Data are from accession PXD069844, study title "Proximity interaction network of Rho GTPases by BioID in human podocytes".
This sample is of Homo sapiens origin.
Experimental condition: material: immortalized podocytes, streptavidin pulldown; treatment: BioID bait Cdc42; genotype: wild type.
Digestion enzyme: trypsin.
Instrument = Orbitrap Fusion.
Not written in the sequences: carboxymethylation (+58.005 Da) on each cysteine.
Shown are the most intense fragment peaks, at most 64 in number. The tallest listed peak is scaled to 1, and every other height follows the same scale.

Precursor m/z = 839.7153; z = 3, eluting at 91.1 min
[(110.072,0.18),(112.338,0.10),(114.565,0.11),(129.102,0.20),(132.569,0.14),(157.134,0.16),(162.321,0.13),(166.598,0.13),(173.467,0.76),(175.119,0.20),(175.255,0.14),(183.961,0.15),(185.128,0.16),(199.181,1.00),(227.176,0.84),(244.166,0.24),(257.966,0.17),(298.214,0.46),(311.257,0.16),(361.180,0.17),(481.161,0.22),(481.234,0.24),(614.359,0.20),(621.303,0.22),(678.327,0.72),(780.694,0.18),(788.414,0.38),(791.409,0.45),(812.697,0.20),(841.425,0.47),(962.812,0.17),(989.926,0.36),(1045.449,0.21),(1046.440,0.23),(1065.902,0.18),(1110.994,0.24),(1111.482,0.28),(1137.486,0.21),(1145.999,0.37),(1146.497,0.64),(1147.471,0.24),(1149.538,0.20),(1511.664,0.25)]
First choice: ILALESADGHGGCSAGNDIGPYGER (confidence 0.90)
Mods: only the fixed ones | Formula: C104H161N31O40S | Theoretical neutral mass: 2516.1238 Da | Matched intensity: 44% | Bond coverage: 7 of 24 | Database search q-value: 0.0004 | Protein match: SH3KBP1-binding protein 1 (SHKBP1, Q8TBC3) | Location: 479-503 | Taxon: Homo sapiens | Precursor neutral mass: 2516.124 Da | Order taken from the database: L4-D18, P21-Y22, G23-E24
Fragment matches: 199.18 is a2 | 227.18 is b2 | 678.33 is y6 | 1146.50 is y23 2+ isotope | 298.21 is b3 | 791.41 is y7 | 1146.00 is y23 2+ | 621.30 is y5 | 1137.49 is y23-NH3 2+ | 175.12 is y1 | 110.07 is imm H | 361.18 is y3